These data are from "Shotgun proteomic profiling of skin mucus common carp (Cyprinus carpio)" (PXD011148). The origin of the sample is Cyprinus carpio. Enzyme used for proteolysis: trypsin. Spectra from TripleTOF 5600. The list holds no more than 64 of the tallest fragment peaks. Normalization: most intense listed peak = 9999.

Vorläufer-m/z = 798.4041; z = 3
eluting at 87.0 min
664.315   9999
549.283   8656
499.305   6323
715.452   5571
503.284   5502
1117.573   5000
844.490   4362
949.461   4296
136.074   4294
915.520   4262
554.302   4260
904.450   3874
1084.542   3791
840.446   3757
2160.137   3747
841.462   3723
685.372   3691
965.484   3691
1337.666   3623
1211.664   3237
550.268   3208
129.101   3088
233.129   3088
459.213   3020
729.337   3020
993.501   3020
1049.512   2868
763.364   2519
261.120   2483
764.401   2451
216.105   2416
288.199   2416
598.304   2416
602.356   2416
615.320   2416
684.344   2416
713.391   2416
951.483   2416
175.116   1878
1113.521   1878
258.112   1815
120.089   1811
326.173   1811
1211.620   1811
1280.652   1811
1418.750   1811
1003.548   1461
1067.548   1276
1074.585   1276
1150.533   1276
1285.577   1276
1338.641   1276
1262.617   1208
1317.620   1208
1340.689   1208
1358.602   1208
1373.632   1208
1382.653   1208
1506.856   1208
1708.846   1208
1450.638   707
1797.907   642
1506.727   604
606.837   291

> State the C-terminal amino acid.
That is arginine (R).

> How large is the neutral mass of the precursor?
The value is 2392.190 Da, the product of (m/z − 1.00728) and 3.

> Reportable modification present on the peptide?
Yes, modified as follows: oxidation on M1.

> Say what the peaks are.
- imm(Y), 136.074
- y1, 175.116
- a2, 233.129
- b2, 261.120
- y2, 288.199
- y4, 503.284
- b5-H2O, 554.302
- y5, 602.356
- y6, 715.452
- y7, 844.490
- y8, 915.520
- y10, 1117.573
- y11-H2O, 1262.617
- y11, 1280.652
- y12, 1337.666
- b13-H2O, 1373.632
- y16, 1708.846

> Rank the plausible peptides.
M(ox)LPTIIADNAGYDSAELVSQLR
Certainty: 99%

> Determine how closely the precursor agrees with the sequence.
m/z (calc) = 798.4054; error = -1.7 ppm.